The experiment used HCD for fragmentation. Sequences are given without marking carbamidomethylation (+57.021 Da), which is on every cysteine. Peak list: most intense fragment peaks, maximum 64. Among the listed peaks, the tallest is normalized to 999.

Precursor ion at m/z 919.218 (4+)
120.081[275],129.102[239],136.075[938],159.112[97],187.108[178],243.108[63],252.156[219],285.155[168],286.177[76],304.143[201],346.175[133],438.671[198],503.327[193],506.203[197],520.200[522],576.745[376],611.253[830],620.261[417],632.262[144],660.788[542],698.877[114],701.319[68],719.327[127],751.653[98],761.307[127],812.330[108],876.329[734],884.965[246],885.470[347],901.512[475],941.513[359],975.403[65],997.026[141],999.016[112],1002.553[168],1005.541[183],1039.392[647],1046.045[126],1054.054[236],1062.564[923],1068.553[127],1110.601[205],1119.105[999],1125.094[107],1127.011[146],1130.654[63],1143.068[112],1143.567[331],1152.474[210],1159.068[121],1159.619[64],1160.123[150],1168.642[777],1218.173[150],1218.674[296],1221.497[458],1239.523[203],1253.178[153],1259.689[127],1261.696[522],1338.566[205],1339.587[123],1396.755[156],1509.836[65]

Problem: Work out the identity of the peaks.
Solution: 503.327: y4 | 901.512: y8 | 1002.553: y9 | 1130.654: y10 | 1259.689: y11 | 1396.755: y12 | 698.877: y12++ | 1509.836: y13 | 884.965: y15++ | 941.513: y16++ | 1005.541: y17++ | 1062.564: y18++ | 1119.105: y19++ | 1168.642: y20++ | 1218.173: y21++ | 1261.696: y22++ | 304.143: b2 | 632.262: b5 | 761.307: b6 | 876.329: b7 | 438.671: b7++ | 1039.392: b8 | 520.200: b8++ | 1152.474: b9 | 576.745: b9++ | 1239.523: b10 | 620.261: b10++ | 1338.566: b11 | 719.327: b12++ | 129.102: y1-H2O | 997.026: y17-NH3++ | 1054.054: y18-NH3++ | 1110.601: y19-NH3++ | 1159.619: y20-H2O++ | 1160.123: y20-NH3++ | 1253.178: y22-NH3++ | 812.330: b7-CH4SO | 975.403: b8-CH4SO | 1221.497: b10-H2O | 611.253: b10-H2O++ | 660.788: b11-H2O++ | 159.112: internal SV-CO | 187.108: internal SV | 243.108: internal NQ | 286.177: internal SVV | 136.075: Imm-Y | 885.470: y15++ M+1 | 1218.674: y21++ M+1

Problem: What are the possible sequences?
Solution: RM[Oxidation]PCAEDYLSVVLNQLCVLHEKTPVSDRVTK
Est. probability: 0.99
Other possibilities: -

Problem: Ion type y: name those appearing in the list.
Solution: y4, y8, y9, y10, y11, y12, y13, y15, y16, y17, y18, y19, y20, y21 and y22.

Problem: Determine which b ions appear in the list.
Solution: b2, b5, b6, b7, b8, b9, b10, b11 and b12.

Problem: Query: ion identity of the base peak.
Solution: mz=1119.105; ion=y19++; description=the last 19 residues (LNQLCVLHEKTPVSDRVTK), charge 2+